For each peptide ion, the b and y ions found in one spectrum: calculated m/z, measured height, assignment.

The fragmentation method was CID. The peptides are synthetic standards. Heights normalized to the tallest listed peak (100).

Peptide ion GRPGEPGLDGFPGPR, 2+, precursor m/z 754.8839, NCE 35
    214.130;1 (b2+)
    272.172;1 (y2+)
    311.183;1 (b3+)
    326.164;1 (b7++)
    329.193;1 (y3+)
    368.204;2 (b4+)
    373.185;1 (y7++)
    426.246;7 (y4+)
    429.727;1 (y8++)
    440.220;1 (b9++)
    458.238;1 (y9++)
    497.247;21 (b5+)
    506.764;3 (y10++)
    542.265;1 (b11++)
    571.285;1 (y11++)
    573.314;2 (y5+)
    590.791;1 (b12++)
    594.299;1 (b6+)
    619.302;1 (b13++)
    630.336;100 (y6+)
    648.323;10 (y13++)
    651.321;2 (b7+)
    667.828;2 (b14++)
    726.373;7 (y14++)
    745.363;26 (y7+)
    764.405;1 (b8+)
    858.447;1 (y8+)
    879.432;90 (b9+)
    915.468;2 (y9+)
    936.453;3 (b10+)
    1012.521;46 (y10+)
    1083.522;15 (b11+)
    1141.564;1 (y11+)
    1180.575;1 (b12+)
    1198.585;2 (y12+)
    1237.596;2 (b13+)
    1295.638;25 (y13+)
    1334.649;1 (b14+)

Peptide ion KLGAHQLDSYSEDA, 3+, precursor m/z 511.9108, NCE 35
    205.082;14 (y2+)
    242.186;1 (b2+)
    254.156;1 (b5++)
    299.208;1 (b3+)
    318.185;1 (b6++)
    334.124;2 (y3+)
    370.245;1 (b4+)
    374.727;1 (b7++)
    421.157;3 (y4+)
    432.240;2 (b8++)
    507.304;1 (b5+)
    557.288;17 (b10++)
    582.744;1 (y10++)
    584.220;1 (y5+)
    600.804;22 (b11++)
    618.262;1 (y11++)
    635.362;1 (b6+)
    665.325;73 (b12++)
    671.252;1 (y6+)
    703.315;1 (y13++)
    722.839;100 (b13++)
    748.446;1 (b7+)
    786.279;1 (y7+)
    863.473;1 (b8+)
    899.363;1 (y8+)
    950.505;1 (b9+)
    1113.569;1 (b10+)

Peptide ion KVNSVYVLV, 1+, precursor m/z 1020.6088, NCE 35
    330.239;1 (y3+)
    342.214;1 (b3+)
    429.246;1 (b4+)
    493.302;2 (y4+)
    528.314;11 (b5+)
    592.370;1 (y5+)
    679.403;1 (y6+)
    691.377;13 (b6+)
    790.446;60 (b7+)
    793.445;1 (y7+)
    892.514;1 (y8+)
    903.530;100 (b8+)

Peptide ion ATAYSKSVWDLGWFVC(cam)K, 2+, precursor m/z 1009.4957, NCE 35
    307.143;11 (y2+)
    406.212;10 (y3+)
    407.193;7 (b4+)
    494.225;6 (b5+)
    512.750;1 (y8++)
    553.280;25 (y4+)
    555.267;2 (b10++)
    605.789;3 (y9++)
    611.809;1 (b11++)
    622.320;10 (b6+)
    640.320;1 (b12++)
    655.324;2 (y10++)
    709.352;14 (b7+)
    733.359;7 (b13++)
    739.360;16 (y5+)
    762.887;8 (y12++)
    796.381;52 (y6+)
    806.403;15 (y13++)
    806.893;15 (b14++)
    808.420;21 (b8+)
    856.428;4 (b15++)
    887.935;21 (y14++)
    909.465;91 (y7+)
    923.453;24 (y15++)
    936.443;11 (b16++)
    973.977;26 (y16++)
    994.499;26 (b9+)
    1024.492;37 (y8+)
    1109.526;49 (b10+)
    1210.571;95 (y9+)
    1222.610;24 (b11+)
    1279.632;11 (b12+)
    1309.640;30 (y10+)
    1396.672;100 (y11+)
    1465.711;20 (b13+)
    1524.767;17 (y12+)
    1611.799;18 (y13+)
    1612.779;19 (b14+)
    1711.848;17 (b15+)
    1774.862;3 (y14+)
    1845.899;1 (y15+)
    1871.879;4 (b16+)

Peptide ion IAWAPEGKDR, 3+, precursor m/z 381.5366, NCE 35
    159.092;2 (W immonium)
    175.119;1 (y1+)
    185.128;11 (b2+)
    238.135;3 (y4++)
    290.146;1 (y2+)
    302.656;1 (y5++)
    351.182;6 (y6++)
    371.208;3 (b3+)
    386.701;2 (y7++)
    418.241;1 (y3+)
    427.232;1 (b8++)
    442.245;1 (b4+)
    475.262;1 (y4+)
    479.741;100 (y8++)
    484.745;1 (b9++)
    515.259;16 (y9++)
    539.298;1 (b5+)
    604.305;1 (y5+)
    668.340;1 (b6+)
    701.358;1 (y6+)
    772.395;1 (y7+)

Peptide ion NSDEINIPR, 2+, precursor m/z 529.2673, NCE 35
    175.119;4 (y1+)
    202.082;16 (b2+)
    272.172;100 (y2+)
    306.695;1 (y5++)
    317.109;5 (b3+)
    371.216;1 (y6++)
    385.256;18 (y3+)
    446.152;18 (b4+)
    472.246;8 (y8++)
    499.299;48 (y4+)
    559.236;18 (b5+)
    612.383;28 (y5+)
    673.279;10 (b6+)
    741.425;22 (y6+)
    786.363;56 (b7+)
    856.452;43 (y7+)
    883.416;1 (b8+)
    943.484;2 (y8+)

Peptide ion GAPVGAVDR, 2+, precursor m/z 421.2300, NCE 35
    129.066;1 (b2+)
    175.119;1 (y1+)
    226.119;1 (b3+)
    259.140;1 (y5++)
    290.146;1 (y2+)
    308.674;1 (y6++)
    325.187;5 (b4+)
    357.201;100 (y7++)
    382.208;2 (b5+)
    389.214;2 (y3+)
    453.246;2 (b6+)
    460.251;2 (y4+)
    517.273;9 (y5+)
    552.314;1 (b7+)
    616.341;1 (y6+)
    667.341;1 (b8+)
    713.394;2 (y7+)

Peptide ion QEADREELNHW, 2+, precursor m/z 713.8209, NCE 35
    205.097;2 (y1+)
    258.108;7 (b2+)
    329.146;10 (b3+)
    342.156;27 (y2+)
    365.162;4 (b6++)
    414.188;5 (y6++)
    444.173;13 (b4+)
    456.199;13 (y3+)
    486.225;38 (b8++)
    492.238;19 (y7++)
    543.247;10 (b9++)
    569.283;20 (y4+)
    585.270;83 (y9++)
    600.274;14 (b5+)
    611.776;100 (b10++)
    698.326;27 (y5+)
    729.316;5 (b6+)
    827.368;7 (y6+)
    858.359;21 (b7+)
    971.443;20 (b8+)
    983.469;27 (y7+)
    1085.486;52 (b9+)
    1098.496;9 (y8+)
    1169.533;6 (y9+)
    1222.545;8 (b10+)
    1298.576;1 (y10+)

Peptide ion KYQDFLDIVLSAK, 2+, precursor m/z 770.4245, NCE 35
    218.150;2 (y2+)
    292.166;18 (b2+)
    305.182;24 (y3+)
    373.226;1 (y7++)
    418.266;31 (y4+)
    420.224;10 (b3+)
    455.719;2 (b7++)
    503.303;3 (y9++)
    512.261;7 (b8++)
    517.334;34 (y5+)
    535.251;57 (b4+)
    561.795;6 (b9++)
    618.337;21 (b10++)
    624.845;2 (y11++)
    630.419;77 (y6+)
    661.853;10 (b11++)
    682.320;15 (b5+)
    697.372;5 (b12++)
    706.377;23 (y12++)
    745.445;45 (y7+)
    795.404;14 (b6+)
    858.529;46 (y8+)
    910.430;61 (b7+)
    1005.598;100 (y9+)
    1023.515;25 (b8+)
    1120.625;73 (y10+)
    1122.583;57 (b9+)
    1235.667;46 (b10+)
    1248.683;56 (y11+)
    1322.699;37 (b11+)
    1393.736;12 (b12+)
    1411.747;82 (y12+)

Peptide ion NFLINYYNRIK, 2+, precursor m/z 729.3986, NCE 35
    260.197;2 (y2+)
    262.119;22 (b2+)
    347.206;4 (y5++)
    375.203;79 (b3+)
    416.298;6 (y3+)
    428.737;1 (y6++)
    485.759;5 (y7++)
    488.287;10 (b4+)
    530.341;12 (y4+)
    542.301;13 (y8++)
    598.843;44 (y9++)
    599.804;12 (b9++)
    602.330;3 (b5+)
    656.346;1 (b10++)
    672.377;16 (y10++)
    693.404;33 (y5+)
    765.393;7 (b6+)
    856.468;28 (y6+)
    928.456;2 (b7+)
    970.510;100 (y7+)
    1042.499;1 (b8+)
    1083.595;60 (y8+)
    1196.679;18 (y9+)
    1198.600;11 (b9+)
    1311.684;16 (b10+)

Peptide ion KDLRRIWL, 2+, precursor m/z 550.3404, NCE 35
    244.129;4 (b2+)
    257.161;2 (b4++)
    294.187;1 (y4++)
    318.181;1 (y2+)
    335.211;1 (b5++)
    357.213;2 (b3+)
    372.237;1 (y5++)
    431.265;1 (y3+)
    484.793;100 (b7++)
    486.293;3 (y7++)
    513.314;1 (b4+)
    587.366;1 (y4+)
    669.415;1 (b5+)
    743.468;3 (y5+)
    782.500;1 (b6+)
    856.552;5 (y6+)
    968.579;7 (b7+)
    971.578;9 (y7+)

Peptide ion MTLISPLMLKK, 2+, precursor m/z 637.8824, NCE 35
    233.095;11 (b2+)
    275.208;4 (y2+)
    346.180;18 (b3+)
    365.238;2 (y6++)
    388.292;6 (y3+)
    408.754;5 (y7++)
    459.264;7 (b4+)
    465.296;5 (y8++)
    519.332;6 (y4+)
    521.838;59 (y9++)
    546.296;10 (b5+)
    572.362;20 (y10++)
    632.416;1 (y5+)
    643.348;1 (b6+)
    729.469;36 (y6+)
    756.432;4 (b7+)
    816.501;100 (y7+)
    887.473;4 (b8+)
    929.585;48 (y8+)
    1000.557;3 (b9+)
    1042.669;23 (y9+)
    1128.652;9 (b10+)
    1143.717;4 (y10+)